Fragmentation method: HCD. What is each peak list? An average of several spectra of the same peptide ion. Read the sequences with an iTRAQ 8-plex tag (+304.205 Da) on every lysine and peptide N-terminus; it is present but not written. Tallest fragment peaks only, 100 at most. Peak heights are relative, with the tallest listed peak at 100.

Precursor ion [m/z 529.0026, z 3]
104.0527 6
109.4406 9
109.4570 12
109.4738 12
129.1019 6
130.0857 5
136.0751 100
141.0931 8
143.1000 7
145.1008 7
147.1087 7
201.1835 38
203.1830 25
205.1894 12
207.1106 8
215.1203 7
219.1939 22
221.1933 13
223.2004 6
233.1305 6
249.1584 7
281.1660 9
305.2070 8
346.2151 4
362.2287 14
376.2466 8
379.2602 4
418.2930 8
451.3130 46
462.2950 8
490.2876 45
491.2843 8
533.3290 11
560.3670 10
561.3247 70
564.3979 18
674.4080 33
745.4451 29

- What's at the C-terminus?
  Lysine (K).

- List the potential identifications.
  GQALAYLLK [confident, 99%]

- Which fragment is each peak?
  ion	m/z
Y immonium	136.0751
cleaved tag	305.2070
b1	362.2287
y1	451.3130
a2	462.2950
b2	490.2876
b2 isotope	491.2843
a3	533.3290
b3	561.3247
y2	564.3979
b4	674.4080
b5	745.4451

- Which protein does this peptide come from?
  Probable sucrose-phosphatase 1 (SPP1, Q9C8J4), residues 178 to 186; the same sequence is also encoded elsewhere (other genes: 1).

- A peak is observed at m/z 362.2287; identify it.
  m/z 362.2287 corresponds to b1, i.e. the first residue (G), charge 1+.

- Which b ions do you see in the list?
  b1, b2, b3, b4 and b5.